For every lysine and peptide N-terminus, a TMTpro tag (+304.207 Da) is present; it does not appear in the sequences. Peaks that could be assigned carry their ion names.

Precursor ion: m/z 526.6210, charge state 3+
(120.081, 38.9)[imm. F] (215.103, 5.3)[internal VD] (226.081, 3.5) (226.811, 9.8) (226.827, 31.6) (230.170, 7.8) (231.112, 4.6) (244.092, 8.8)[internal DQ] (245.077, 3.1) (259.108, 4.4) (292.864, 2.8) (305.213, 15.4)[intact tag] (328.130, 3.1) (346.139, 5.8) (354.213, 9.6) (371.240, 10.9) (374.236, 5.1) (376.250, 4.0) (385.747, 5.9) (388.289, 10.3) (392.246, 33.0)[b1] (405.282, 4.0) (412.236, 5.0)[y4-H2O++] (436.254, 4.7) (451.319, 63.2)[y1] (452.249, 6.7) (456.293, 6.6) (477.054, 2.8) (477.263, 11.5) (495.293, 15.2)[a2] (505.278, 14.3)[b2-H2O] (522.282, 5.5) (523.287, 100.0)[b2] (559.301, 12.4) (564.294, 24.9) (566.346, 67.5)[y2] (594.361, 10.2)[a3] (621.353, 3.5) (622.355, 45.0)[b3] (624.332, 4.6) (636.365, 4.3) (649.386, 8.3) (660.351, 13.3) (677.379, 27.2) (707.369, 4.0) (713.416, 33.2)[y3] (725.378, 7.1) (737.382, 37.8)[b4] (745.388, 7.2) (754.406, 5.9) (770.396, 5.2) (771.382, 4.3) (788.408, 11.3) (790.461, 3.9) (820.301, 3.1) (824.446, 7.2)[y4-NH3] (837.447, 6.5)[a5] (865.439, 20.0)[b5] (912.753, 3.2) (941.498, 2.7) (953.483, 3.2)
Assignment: SMVDQFDK (confidence 0.99)
Modified residues: only the fixed ones
Calculated mass: 1576.8416 Da
Precursor error: -0.3 ppm
Explained intensity: 62%
Backbone bonds with an ion: 7 of 7
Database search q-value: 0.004
Observed mass: 1576.841 Da

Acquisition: Proteins were proteolysed with trypsin. MS instrument: Orbitrap Fusion Lumos.